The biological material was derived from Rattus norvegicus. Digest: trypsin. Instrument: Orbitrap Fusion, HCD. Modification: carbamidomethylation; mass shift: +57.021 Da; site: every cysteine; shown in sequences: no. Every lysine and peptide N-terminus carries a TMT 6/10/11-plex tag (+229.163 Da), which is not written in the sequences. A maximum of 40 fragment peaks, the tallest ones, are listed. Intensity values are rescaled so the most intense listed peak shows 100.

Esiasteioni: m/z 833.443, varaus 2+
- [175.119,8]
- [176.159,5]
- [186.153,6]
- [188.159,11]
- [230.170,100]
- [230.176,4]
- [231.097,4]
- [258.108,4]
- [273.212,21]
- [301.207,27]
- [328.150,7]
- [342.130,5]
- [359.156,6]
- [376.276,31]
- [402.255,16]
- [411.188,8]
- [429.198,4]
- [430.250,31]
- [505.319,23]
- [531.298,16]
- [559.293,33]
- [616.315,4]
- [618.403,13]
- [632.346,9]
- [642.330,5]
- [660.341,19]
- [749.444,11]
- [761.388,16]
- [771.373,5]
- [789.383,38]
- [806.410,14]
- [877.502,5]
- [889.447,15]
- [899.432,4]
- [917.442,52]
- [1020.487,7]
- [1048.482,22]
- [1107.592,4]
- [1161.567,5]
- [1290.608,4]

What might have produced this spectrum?
* AEETEQMIEK: near certain, 99%

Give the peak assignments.
230.170 whole tag
231.097 int. ET
258.108 int. EQ
273.212 a1
301.207 b1
359.156 int. TEQ
376.276 y1
402.255 a2
430.250 b2
505.319 y2
531.298 a3
559.293 b3
618.403 y3
632.346 a4
642.330 b4-H2O
660.341 b4
749.444 y4
761.388 a5
771.373 b5-H2O
789.383 b5
877.502 y5
889.447 a6
899.432 b6-H2O
917.442 b6
1020.487 a7
1048.482 b7
1107.592 y7
1161.567 b8
1290.608 b9

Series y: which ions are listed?
y1, y2, y3, y4, y5 and y7.

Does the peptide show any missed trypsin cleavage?
No missed sites.

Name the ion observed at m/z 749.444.
The ion y4 gives the peak at m/z 749.444; it corresponds to the last 4 residues (MIEK), charge 1+.

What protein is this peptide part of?
Vesicle amine transport 1-like (Vat1l, M0R3N4), residues 9 to 18.